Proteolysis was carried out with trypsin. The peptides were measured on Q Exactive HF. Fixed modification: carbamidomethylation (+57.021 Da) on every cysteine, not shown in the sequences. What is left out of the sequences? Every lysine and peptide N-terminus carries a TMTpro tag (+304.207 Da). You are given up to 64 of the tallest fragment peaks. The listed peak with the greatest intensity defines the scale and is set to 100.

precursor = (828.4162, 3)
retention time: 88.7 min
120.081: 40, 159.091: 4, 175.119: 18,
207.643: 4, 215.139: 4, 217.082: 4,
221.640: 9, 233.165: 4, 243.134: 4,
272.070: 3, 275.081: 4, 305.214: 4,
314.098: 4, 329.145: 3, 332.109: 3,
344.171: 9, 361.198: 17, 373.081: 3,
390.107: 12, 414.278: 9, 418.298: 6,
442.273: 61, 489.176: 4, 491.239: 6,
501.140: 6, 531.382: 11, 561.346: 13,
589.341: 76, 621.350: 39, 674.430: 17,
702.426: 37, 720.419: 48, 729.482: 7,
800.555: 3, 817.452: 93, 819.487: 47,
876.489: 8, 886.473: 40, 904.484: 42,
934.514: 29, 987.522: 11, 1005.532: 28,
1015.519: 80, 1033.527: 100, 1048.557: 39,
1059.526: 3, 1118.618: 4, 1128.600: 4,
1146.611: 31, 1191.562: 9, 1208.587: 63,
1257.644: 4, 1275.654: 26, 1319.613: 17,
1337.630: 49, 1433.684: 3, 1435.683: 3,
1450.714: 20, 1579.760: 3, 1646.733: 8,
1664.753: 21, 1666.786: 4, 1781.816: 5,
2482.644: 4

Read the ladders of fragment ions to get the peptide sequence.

The 3+ precursor at m/z 828.4162 corresponds to a neutral mass of 2482.227 Da.

y series | from C-terminus | start H2O + H+ (19.018):
y1 175.119: +156.101 = R
y2 361.198: +186.079 = W
y4 621.350: +260.152 = a gap, perhaps F + L/I
y5 720.419: +99.069 = V
y6 819.487: +99.068 = V
y7 934.514: +115.027 = D
y8 1048.557: +114.043 = N
y9 1208.587: +160.030 = C(+57.02)
y10 1337.630: +129.043 = E
y11 1450.714: +113.084 = L/I
y12 1579.760: +129.046 = E
y13 1666.786: +87.026 = S
y14 1781.816: +115.030 = D
Last y -> MH+ (whole peptide): 701.42 = an unread stretch

Start at 1.007 (a proton) and follow the b series from the N-terminus:
b1 442.273: +441.266 = H with the terminal +304.21
b2 589.341: +147.068 = F
b3 702.426: +113.085 = L/I
b4 817.452: +115.026 = D
b5 904.484: +87.032 = S
b6 1033.527: +129.043 = E
b7 1146.611: +113.084 = L/I
b8 1275.654: +129.043 = E
b9 1435.683: +160.029 = C(+57.02)
b11 1664.753: +229.070 = a gap, perhaps D + N

So far the sequence reads HFLDSELECNDVV[260.152 Da]WR, with masses in place of the unread parts. Any L could be I.

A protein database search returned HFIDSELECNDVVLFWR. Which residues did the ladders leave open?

The gap of 260.152 is LF, calculated 260.152.
Total: 2482.228 Da calculated, 2482.227 Da from the precursor.

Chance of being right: 99%
Peak assignments: 120.081 Imm-F, 159.091 Imm-W, 175.119 y1, 215.139 int(EL-CO), 217.082 int(SE), 221.640 b1 2+, 243.134 int(EL), 275.081 int(CN), 305.214 intact tag, 314.098 int(DSE-H2O), 329.145 int(NDV), 332.109 int(DSE), 344.171 y2-NH3, 361.198 y2, 390.107 int(CND), 414.278 a1, 442.273 b1, 489.176 int(CNDV), 491.239 y3-NH3, 561.346 a2, 589.341 b2, 621.350 y4, 674.430 a3, 702.426 b3, 720.419 y5, 817.452 b4, 819.487 y6, 876.489 a5, 886.473 b5-H2O, 904.484 b5, 934.514 y7, 1005.532 a6, 1015.519 b6-H2O, 1033.527 b6, 1048.557 y8, 1118.618 a7, 1128.600 b7-H2O, 1146.611 b7, 1191.562 y9-NH3, 1208.587 y9, 1257.644 b8-H2O, 1275.654 b8, 1319.613 y10-H2O, 1337.630 y10, 1433.684 y11-NH3, 1435.683 b9, 1450.714 y11, 1579.760 y12, 1646.733 b11-H2O, 1664.753 b11, 1666.786 y13, 1781.816 y14